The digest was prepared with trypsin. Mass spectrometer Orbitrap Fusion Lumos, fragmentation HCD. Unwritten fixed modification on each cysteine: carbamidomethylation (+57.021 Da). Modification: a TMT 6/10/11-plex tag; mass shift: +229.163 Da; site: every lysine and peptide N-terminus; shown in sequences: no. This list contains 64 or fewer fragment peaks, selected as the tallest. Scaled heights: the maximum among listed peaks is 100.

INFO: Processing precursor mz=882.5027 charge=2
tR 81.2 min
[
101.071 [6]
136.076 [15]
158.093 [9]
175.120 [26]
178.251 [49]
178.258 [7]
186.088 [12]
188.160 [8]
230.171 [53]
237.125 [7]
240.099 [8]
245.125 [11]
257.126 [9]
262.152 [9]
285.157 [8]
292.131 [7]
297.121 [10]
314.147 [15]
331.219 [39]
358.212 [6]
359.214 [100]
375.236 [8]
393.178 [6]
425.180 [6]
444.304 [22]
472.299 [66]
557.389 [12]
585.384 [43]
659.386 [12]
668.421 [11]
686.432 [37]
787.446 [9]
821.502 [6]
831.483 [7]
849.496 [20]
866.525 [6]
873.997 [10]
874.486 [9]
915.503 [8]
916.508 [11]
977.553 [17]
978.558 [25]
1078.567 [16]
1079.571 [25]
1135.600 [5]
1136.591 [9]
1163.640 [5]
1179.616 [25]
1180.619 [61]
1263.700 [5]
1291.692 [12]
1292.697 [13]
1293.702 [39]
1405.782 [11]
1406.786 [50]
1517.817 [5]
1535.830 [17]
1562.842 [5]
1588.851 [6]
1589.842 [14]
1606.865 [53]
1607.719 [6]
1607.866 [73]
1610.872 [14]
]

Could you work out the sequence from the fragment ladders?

From precursor m/z 882.5027 and charge 2+, the neutral mass comes to 1762.991 Da.

From a start of water plus a proton (19.018), the y ions read from the C-terminal end:
y1 175.120: +156.102 = R
y2 262.152: +87.032 = S
y3 375.236: +113.084 = L/I
y ion 659.386: +284.150 = a mass that would fit Q + R
y ion 787.446: +128.060 = Q
y ion 915.503: +128.057 = Q
y ion 1078.567: +163.064 = Y
y ion 1179.616: +101.049 = T
y ion 1292.697: +113.081 = L/I
y ion 1405.782: +113.085 = L/I
Interval from the last y ion to the full peptide (MH+): 358.22 = E with the terminal +229.16

The b ladder begins at 1.007 (a proton) and is read from the N-terminus:
b1 359.214: +358.207 = E with the terminal +229.16
b2 472.299: +113.085 = L/I
b3 585.384: +113.085 = L/I
b4 686.432: +101.048 = T
b5 849.496: +163.064 = Y
b6 977.553: +128.057 = Q

So far the sequence reads ELLTYQQ{284.150}LSR, with masses in place of the unread parts. Mass does not tell L from I, so L stands for either.

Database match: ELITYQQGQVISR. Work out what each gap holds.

284.150: GQV, 284.148 by calculation
The whole peptide comes to 1762.978 Da, against 1762.991 measured.

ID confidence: 99%
Assigned peaks:
imm(Q)	101.07
imm(Y)	136.08
y1-17	158.09
y1	175.12
QG internal	186.09
whole tag	230.17
y2-17	245.13
QQ internal	257.13
y2	262.15
GQV internal	285.16
YQ internal	292.13
QQG internal	314.15
a1	331.22
y3-17	358.21
b1	359.21
y3	375.24
TYQ internal	393.18
a2	444.30
b2	472.30
a3	557.39
b3	585.38
y6	659.39
b4-18	668.42
b4	686.43
y7	787.45
a5	821.50
b5-18	831.48
b5	849.50
y8	915.50
b6	977.55
y9	1078.57
y10	1179.62
y11	1292.70
y12	1405.78